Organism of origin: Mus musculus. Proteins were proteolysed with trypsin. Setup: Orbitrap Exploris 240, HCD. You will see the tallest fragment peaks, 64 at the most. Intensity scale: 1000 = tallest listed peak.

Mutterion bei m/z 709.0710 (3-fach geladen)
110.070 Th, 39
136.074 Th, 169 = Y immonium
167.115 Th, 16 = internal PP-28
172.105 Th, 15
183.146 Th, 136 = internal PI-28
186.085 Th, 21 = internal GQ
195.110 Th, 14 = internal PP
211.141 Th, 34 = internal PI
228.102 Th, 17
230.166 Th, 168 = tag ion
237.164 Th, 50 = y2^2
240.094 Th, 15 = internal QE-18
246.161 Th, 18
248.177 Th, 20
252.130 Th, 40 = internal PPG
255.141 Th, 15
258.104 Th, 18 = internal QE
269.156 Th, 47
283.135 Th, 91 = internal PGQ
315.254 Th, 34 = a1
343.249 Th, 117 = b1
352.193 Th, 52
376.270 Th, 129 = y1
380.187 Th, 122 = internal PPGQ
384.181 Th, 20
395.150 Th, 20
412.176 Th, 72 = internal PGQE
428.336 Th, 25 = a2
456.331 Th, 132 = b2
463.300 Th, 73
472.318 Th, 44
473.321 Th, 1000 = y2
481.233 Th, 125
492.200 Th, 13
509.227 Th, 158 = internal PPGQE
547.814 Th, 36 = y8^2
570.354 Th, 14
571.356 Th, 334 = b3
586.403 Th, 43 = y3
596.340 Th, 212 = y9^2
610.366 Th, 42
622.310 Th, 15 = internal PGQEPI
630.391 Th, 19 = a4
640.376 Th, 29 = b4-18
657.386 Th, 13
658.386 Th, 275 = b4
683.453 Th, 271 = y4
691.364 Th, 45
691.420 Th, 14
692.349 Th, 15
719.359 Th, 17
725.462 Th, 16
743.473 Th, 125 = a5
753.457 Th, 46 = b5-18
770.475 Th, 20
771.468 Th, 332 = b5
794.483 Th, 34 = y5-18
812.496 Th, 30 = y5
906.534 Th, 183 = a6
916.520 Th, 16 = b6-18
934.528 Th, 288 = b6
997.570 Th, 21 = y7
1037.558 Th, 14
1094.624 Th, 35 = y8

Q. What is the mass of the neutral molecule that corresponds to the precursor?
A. Computed: 2124.191 Da. Method: (m/z − 1.00728) × 3.

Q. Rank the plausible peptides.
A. [+229.1629]-LIN[+0.9840]SLYPPGQEPIPK[+229.1629] 0.99

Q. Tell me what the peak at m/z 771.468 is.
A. The ion observed at m/z 771.468 is b5. It represents the first 5 residues (LINSL), charge 1+.

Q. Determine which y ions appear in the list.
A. y1, y2, y3, y4, y5, y7, y8 and y9.

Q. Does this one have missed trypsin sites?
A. No missed sites.

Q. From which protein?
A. Transgelin-3 (Tagln3, Q9R1Q8), residues 65 to 79; the same sequence is also encoded elsewhere (other genes: 1).